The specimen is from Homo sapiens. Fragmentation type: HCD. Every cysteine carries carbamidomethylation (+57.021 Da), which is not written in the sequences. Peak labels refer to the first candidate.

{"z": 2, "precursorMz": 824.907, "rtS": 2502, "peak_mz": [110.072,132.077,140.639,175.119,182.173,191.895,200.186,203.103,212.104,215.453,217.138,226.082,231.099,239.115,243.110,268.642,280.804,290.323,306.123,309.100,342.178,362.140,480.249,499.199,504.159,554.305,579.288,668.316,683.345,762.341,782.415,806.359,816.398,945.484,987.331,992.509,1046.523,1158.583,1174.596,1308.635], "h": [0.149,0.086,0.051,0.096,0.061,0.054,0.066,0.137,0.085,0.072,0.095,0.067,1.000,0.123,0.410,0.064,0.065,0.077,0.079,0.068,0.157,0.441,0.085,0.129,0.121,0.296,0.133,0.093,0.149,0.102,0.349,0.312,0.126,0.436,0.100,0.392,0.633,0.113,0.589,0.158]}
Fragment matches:
m/z 175.12: y1 +R
m/z 554.31: y4 +HIE
m/z 683.35: y5 +E
m/z 782.42: y6 +V
m/z 945.48: y7 +Y
m/z 1046.52: y8 +T
m/z 1174.60: y9 +Q
m/z 231.10: b2 +TE
m/z 362.14: b3 +M
m/z 579.29: y9-NH3++
m/z 203.10: a2
m/z 816.40: precursor-NH3++
m/z 110.07: Imm-H
First choice: TEMIQTYVEHIER, near certain, 99%
Mods: none
Formula: C71H113N19O24S
Calculated mass: 1647.7927 Da
Observed mass: 1647.799 Da
Order not fixed by the main ion series: T1-E2, H10-E12